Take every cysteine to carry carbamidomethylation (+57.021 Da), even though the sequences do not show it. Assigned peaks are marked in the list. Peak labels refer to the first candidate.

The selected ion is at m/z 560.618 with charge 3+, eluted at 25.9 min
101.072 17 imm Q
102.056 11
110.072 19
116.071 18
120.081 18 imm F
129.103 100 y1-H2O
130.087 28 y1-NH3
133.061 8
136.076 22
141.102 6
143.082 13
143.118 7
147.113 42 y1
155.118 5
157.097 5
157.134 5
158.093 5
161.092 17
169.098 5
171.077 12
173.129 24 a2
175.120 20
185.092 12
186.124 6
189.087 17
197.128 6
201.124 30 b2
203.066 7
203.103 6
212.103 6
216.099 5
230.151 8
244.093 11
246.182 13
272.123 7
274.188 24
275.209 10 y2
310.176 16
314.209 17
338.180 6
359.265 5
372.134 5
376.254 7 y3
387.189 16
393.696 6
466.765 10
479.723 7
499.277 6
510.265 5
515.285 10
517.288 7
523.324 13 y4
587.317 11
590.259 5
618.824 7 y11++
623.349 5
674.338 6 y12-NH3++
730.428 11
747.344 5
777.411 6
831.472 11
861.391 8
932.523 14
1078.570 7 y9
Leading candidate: LSDQSANNNNVFTKK
How sure: 0.99
Modifications: none
Molecular formula: C70H114N22O26
Theoretical neutral mass: 1678.8275 Da
Intensity explained: 38%
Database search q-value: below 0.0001
Observed mass: 1678.832 Da
Order taken from the database: L1-S2, D3-Q4, S5-A6, N7-V11

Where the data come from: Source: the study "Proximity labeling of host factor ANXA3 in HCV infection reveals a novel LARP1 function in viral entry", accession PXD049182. Proteins were subjected to digestion with trypsin. The fragmentation method was HCD, and the measurements were made on Q Exactive.